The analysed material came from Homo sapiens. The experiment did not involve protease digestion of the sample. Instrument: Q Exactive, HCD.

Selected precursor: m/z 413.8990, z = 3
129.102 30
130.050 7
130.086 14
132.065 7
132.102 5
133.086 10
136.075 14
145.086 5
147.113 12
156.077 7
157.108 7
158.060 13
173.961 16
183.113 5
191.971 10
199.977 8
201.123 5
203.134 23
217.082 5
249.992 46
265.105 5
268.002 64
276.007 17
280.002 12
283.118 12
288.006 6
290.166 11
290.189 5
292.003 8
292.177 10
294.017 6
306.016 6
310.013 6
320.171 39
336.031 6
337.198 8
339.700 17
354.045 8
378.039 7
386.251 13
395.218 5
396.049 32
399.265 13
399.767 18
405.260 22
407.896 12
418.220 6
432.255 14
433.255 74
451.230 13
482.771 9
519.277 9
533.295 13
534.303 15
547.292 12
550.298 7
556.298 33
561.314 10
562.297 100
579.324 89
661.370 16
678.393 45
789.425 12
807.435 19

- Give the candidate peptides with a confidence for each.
  RYIEVFREK (prob. 99%)

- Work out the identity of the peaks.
  147.113 -> y1 | 432.255 -> y3 | 579.324 -> y4 | 290.166 -> y4++ | 678.393 -> y5 | 339.700 -> y5++ | 807.435 -> y6 | 320.171 -> b2 | 433.255 -> b3 | 562.297 -> b4 | 661.370 -> b5 | 482.771 -> b7++ | 547.292 -> b8++ | 129.102 -> y1-H2O | 130.086 -> y1-NH3 | 561.314 -> y4-H2O | 789.425 -> y6-H2O | 395.218 -> y6-H2O++ | 533.295 -> y8-H2O++ | 292.177 -> a2 | 405.260 -> a3 | 534.303 -> a4 | 407.896 -> p-H2O+++ | 136.075 -> imm. Y

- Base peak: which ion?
  m/z 562.297 is assigned as b4, that is, the first 4 residues (RYIE), charge 1+.

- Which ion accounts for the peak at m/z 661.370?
  The signal at m/z 661.370 corresponds to b5, namely the first 5 residues (RYIEV), charge 1+.